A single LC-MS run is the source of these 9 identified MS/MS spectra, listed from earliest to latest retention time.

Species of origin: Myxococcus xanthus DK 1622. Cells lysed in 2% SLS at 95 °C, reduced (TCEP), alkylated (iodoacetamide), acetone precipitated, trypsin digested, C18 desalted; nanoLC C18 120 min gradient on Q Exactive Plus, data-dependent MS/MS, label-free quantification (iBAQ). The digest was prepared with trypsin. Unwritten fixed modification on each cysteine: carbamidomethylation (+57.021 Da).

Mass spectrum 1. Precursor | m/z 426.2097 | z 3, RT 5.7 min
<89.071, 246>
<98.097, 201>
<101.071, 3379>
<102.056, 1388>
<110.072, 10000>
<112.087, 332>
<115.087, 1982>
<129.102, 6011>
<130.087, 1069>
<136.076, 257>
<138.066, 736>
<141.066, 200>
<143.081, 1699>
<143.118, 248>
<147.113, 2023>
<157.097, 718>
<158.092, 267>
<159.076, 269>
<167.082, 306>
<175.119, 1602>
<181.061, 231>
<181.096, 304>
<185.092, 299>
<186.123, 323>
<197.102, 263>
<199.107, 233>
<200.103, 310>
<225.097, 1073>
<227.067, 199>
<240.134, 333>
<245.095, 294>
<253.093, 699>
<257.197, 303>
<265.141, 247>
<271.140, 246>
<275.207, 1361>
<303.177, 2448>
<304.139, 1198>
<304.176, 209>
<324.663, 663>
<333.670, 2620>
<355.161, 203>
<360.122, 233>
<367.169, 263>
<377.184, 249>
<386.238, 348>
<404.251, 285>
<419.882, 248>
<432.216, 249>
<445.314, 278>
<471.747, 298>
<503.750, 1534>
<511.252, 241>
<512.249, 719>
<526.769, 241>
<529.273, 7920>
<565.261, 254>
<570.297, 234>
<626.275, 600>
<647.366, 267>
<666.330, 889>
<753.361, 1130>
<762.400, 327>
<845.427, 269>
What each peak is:
- 129.10: y1-H2O
- 101.07: imm(Q)
- 147.11: y1
- 115.09: a2
- 143.08: b2
- 503.75: y9++
- 275.21: y2
- 130.09: y1-NH3
- 762.40: y7
- 257.20: y2-H2O
- 471.75: y9-CH4SO++
- 445.31: y4
- 647.37: y6
- 271.14: b3
First choice: AAQPM(ox)DSDAVKK, probability 99%
Modified residues: oxidation on M5; Elemental formula: C52H89N15O20S; Precursor mass error: -4.4 ppm; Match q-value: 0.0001

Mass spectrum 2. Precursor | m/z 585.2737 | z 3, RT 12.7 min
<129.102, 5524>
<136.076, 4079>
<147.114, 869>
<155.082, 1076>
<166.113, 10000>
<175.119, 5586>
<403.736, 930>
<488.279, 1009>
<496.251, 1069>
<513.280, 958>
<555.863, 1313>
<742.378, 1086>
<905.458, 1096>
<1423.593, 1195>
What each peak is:
- 166.11: y2++
- 175.12: y1
- 136.08: imm(Y)
- 1423.59: b11
- 905.46: b7
- 742.38: b6
- 496.25: b4-NH3
- 513.28: b4
First choice: RNIEQTYCENDRR, probability 90%
Modified residues: only the fixed ones; Elemental formula: C69H112N26O26S; Precursor mass error: +1.8 ppm; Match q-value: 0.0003

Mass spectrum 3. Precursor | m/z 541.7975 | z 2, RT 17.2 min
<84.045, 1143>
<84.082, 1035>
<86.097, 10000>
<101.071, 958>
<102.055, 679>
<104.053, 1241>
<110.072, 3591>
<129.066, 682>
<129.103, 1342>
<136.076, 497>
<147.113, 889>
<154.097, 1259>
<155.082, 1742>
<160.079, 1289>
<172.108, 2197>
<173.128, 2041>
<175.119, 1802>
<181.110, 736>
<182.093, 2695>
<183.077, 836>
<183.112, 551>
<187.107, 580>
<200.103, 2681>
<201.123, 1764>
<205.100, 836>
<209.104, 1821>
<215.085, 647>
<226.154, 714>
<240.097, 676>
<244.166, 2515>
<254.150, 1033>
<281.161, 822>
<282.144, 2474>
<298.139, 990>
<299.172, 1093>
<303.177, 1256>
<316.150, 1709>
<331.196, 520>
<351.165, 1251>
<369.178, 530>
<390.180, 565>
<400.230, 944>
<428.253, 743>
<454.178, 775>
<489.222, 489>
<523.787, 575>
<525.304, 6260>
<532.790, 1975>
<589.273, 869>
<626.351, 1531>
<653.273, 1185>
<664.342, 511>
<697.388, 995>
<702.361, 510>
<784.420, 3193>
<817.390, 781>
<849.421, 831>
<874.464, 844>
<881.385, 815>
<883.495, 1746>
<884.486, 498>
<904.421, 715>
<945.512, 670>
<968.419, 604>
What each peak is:
- 525.30: y5
- 784.42: y8
- 182.09: b2-H2O
- 200.10: b2
- 244.17: y2
- 282.14: b3-NH3
- 172.11: a2
- 532.79: parent-H2O++
- 883.50: y9
- 626.35: y6
- 129.10: y1-H2O
- 84.05: imm(Q-NH3)
- 299.17: b3
- 84.08: imm(K-NH3)
- 254.15: y5-H2O++
- 697.39: y7
- 101.07: a1
- 147.11: y1
- 183.08: b2-NH3
- 281.16: b3-H2O
- 428.25: y4
- 226.15: y2-H2O
- 369.18: b4-NH3
- 331.20: y3
First choice: QAVSATPPSPK, probability 99%
Modified residues: none; Elemental formula: C47H79N13O16; Precursor mass error: +3.4 ppm; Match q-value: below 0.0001

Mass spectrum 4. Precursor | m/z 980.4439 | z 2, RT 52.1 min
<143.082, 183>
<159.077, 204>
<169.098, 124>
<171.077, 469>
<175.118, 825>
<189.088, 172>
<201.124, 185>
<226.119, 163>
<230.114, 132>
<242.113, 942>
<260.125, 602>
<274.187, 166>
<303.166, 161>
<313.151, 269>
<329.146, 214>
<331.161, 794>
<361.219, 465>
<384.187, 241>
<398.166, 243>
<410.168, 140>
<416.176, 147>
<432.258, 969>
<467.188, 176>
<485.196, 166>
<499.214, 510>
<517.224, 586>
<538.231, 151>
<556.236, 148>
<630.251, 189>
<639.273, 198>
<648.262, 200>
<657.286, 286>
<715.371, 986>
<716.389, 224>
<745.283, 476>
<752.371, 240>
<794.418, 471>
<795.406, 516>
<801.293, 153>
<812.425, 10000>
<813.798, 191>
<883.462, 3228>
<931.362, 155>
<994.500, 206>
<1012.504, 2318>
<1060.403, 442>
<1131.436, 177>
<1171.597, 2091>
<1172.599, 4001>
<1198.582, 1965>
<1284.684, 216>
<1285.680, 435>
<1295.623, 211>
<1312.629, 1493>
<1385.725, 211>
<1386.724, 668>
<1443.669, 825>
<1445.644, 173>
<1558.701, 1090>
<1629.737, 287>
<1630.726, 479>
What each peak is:
- 812.43: y8
- 883.46: y9
- 1012.50: y10
- 1198.58: y11
- 1312.63: y12
- 1558.70: y14
- 715.37: y7
- 432.26: y4
- 242.11: b3-H2O
- 175.12: y1
- 1443.67: y13
- 331.16: b4
- 260.13: b3
- 517.22: b6
- 795.41: y8-NH3
- 499.21: b6-H2O
- 745.28: b8-NH3
- 794.42: y8-H2O
- 171.08: b2-H2O
- 361.22: y3
- 1060.40: b10-NH3
- 1629.74: y15
- 313.15: b4-H2O
- 384.19: b5-H2O
- 329.15: int(AAAD)
- 994.50: y10-H2O
- 159.08: int(SA)
- 648.26: b7
- 630.25: b7-H2O
- 143.08: int(AA)
- 1131.44: b11-NH3
- 189.09: b2
- 274.19: y2
- 303.17: a4
- 931.36: b9-NH3
- 230.11: int(SAA)
- 169.10: int(AP)
First choice: TSAAADMNWEAPPGEASVR, probability 99%
Modified residues: none; Elemental formula: C82H126N24O30S; Precursor mass error: -3.1 ppm; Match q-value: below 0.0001
Probably co-isolated: EGGSATATIPTEQEEAVLR/2 at m/z 979.99, with y6 716.39, y10 1171.60, y11 1284.68, y12 1385.73

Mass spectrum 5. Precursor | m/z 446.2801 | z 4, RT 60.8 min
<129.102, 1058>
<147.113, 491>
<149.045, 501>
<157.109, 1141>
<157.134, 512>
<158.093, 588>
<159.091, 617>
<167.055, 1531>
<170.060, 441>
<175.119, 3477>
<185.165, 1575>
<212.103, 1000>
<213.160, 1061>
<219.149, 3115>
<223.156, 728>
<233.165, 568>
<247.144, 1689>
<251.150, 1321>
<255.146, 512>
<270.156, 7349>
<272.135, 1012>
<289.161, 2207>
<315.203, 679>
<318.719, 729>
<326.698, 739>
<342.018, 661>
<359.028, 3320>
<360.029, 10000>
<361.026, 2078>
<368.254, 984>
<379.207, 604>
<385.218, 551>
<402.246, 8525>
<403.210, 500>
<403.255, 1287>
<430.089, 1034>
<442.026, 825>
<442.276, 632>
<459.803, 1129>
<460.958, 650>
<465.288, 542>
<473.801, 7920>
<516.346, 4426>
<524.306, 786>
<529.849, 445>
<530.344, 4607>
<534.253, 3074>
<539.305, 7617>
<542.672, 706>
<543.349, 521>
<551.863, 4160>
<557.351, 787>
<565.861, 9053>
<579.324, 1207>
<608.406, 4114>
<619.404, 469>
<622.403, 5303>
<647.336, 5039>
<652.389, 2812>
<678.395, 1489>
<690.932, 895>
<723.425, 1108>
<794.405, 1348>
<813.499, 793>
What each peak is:
- 565.86: b10++
- 402.25: y3
- 473.80: b8++
- 539.31: y4
- 270.16: y4++
- 622.40: b11++
- 530.34: b9++
- 175.12: y1
- 652.39: y5
- 289.16: y2
- 251.15: int(IH)
- 157.11: y1-H2O
- 723.43: y6
- 272.14: y2-NH3
- 212.10: int(PN)
- 368.25: b6++
- 690.93: b12++
- 442.03: parent-NH3++++
- 813.50: y14++
- 557.35: b10-NH3++
- 524.31: y9++
- 326.70: y5++
- 318.72: b5++
- 223.16: int(IH-CO)
- 542.67: y14+++
- 460.96: b12+++
- 442.28: parent-NH3++++ M+1
- 158.09: y1-NH3
- 385.22: y3-NH3
- 465.29: b8-NH3++
- 619.40: b5-NH3
First choice: RPLLRVPNLAIHLNR, probability 99%
Modified residues: none; Elemental formula: C80H140N28O18; Precursor mass error: +0.7 ppm; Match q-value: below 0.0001
Probably co-isolated: VFIMMPR/2 at m/z 447.24, with b2 247.14, y3 403.21, y4 534.25, y5 647.34, y6 794.41

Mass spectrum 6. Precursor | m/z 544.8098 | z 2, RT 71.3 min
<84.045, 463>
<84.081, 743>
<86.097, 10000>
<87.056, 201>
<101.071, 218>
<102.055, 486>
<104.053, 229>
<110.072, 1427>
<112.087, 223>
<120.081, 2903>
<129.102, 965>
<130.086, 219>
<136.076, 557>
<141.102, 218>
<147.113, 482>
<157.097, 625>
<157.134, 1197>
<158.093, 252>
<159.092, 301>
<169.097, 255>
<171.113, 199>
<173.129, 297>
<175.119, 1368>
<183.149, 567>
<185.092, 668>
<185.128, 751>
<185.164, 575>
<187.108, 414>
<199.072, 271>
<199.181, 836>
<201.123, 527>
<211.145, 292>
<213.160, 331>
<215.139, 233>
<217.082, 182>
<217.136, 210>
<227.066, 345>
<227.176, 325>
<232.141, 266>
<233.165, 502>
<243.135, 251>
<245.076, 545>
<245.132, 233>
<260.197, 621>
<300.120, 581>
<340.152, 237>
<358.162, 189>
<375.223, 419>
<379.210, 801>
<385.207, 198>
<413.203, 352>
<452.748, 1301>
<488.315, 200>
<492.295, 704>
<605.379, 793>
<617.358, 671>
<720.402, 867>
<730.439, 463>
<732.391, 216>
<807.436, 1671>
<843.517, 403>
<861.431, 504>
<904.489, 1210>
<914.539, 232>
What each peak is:
- 86.10: imm(L/I)
- 120.08: imm(F)
- 807.44: y7
- 175.12: y1
- 452.75: y8++
- 904.49: y8
- 157.13: a2
- 720.40: y6
- 199.18: int(LI-CO)
- 379.21: y3
- 605.38: y5
- 185.13: b2
- 492.30: y4
- 185.09: int(PS)
- 157.10: int(PS-CO)
- 300.12: int(PSD)
- 413.20: int(PSDL)
- 227.18: int(LI)
- 232.14: y2
- 169.10: int(AP)
- 158.09: y1-NH3
- 112.09: imm(R-NH3)
- 141.10: int(AP-CO)
First choice: IAPSDLIFGR, probability 99%
Modified residues: none; Elemental formula: C50H81N13O14; Precursor mass error: +2.3 ppm; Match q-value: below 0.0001

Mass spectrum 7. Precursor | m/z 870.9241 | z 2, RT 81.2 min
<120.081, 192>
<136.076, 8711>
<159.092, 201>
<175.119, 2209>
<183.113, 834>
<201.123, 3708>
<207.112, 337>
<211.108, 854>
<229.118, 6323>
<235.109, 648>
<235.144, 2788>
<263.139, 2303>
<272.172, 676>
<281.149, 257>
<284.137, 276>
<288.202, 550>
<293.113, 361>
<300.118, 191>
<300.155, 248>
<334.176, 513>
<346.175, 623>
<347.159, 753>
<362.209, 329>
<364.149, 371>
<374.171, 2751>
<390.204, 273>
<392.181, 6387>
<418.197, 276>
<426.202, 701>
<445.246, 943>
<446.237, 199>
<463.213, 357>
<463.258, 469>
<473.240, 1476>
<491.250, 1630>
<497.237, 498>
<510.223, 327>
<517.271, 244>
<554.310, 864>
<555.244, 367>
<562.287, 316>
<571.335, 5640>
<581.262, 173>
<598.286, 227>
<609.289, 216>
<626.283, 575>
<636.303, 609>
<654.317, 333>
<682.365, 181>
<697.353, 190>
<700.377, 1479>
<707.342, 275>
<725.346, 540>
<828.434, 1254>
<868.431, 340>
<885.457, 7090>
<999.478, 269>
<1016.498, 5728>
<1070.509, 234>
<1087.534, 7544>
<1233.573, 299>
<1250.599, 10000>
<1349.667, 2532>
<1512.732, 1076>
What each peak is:
- 1250.60: y10
- 136.08: imm(Y)
- 1087.53: y9
- 885.46: y7
- 392.18: b3
- 229.12: b2
- 1016.50: y8
- 571.34: y4
- 201.12: a2
- 235.14: int(VY-CO)
- 374.17: b3-H2O
- 1349.67: y11
- 263.14: int(VY)
- 175.12: y1
- 491.25: b4
- 700.38: y5
- 473.24: b4-H2O
- 828.43: y6
- 1512.73: y12
- 554.31: y4-NH3
- 211.11: b2-H2O
- 426.20: int(YVY)
- 235.11: int(YA)
- 636.30: b5-H2O
- 288.20: y2
- 725.35: b6
- 334.18: int(VYA)
- 497.24: int(YVYA)
- 463.26: a4
- 868.43: y7-NH3
- 207.11: int(YA-CO)
- 654.32: b5
- 362.21: int(VYV)
- 1233.57: y10-NH3
- 284.14: int(PW)
- 707.34: b6-H2O
- 999.48: y8-NH3
- 1070.51: y9-NH3
- 159.09: imm(W)
- 697.35: a6
- 682.37: y5-H2O
First choice: EVYVYAMGQEPWLR, probability 99%
Modified residues: none; Elemental formula: C81H117N19O22S; Precursor mass error: -0.3 ppm; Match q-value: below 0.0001

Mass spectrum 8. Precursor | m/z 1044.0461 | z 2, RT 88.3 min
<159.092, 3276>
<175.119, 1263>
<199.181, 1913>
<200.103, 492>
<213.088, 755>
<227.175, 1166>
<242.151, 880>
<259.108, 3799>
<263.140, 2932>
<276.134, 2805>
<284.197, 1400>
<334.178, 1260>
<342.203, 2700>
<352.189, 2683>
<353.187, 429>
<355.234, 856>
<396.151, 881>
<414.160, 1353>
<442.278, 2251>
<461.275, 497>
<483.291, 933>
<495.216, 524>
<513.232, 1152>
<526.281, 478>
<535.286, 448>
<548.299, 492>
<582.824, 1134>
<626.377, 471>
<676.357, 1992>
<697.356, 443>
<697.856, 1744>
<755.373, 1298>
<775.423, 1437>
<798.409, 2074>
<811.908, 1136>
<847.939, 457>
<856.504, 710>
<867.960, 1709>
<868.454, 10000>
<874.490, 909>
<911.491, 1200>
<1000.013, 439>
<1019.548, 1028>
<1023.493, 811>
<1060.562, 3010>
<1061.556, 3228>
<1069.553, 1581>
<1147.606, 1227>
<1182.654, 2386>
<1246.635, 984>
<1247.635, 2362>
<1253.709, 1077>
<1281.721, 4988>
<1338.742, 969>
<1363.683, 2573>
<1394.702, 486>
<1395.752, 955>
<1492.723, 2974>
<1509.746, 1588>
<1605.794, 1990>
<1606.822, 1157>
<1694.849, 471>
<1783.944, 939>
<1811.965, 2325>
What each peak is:
- 1281.72: b13
- 159.09: imm(W)
- 276.13: y2
- 1182.65: b12
- 1811.97: b19
- 798.41: b8
- 1069.55: b11
- 284.20: int(AVL)
- 911.49: b9
- 582.82: b12-H2O++
- 1338.74: b14
- 1395.75: b15
- 1783.94: a19
- 526.28: b11-H2O++
- 1694.85: b18-H2O
- 847.94: b18-H2O++
- 535.29: b11++
First choice: RAVLGEGDIGTLVGGSETVWA, probability 90%
Modified residues: none; Elemental formula: C91H147N25O31; Precursor mass error: +3.9 ppm; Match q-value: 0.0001

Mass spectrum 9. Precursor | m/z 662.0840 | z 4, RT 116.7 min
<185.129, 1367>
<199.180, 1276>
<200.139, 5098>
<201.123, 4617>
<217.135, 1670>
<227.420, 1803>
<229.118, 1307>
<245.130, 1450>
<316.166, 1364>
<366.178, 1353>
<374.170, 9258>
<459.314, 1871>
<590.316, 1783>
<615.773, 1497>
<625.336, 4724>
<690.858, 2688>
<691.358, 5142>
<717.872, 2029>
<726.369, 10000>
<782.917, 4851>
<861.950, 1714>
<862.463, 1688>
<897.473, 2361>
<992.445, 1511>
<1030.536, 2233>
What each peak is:
- 726.37: y12++
- 782.92: y13++
- 625.34: y10++
- 690.86: y11++
- 897.47: y16++
- 717.87: y12-NH3++
- 459.31: y3
- 861.95: y15++
- 992.45: b11-H2O
- 185.13: int(AI)
- 316.17: int(IAM)
First choice: TGSAYFGPAASAIAMAESFLQDRKR, probability 90%
Modified residues: none; Elemental formula: C116H181N33O36S; Precursor mass error: +0.0 ppm; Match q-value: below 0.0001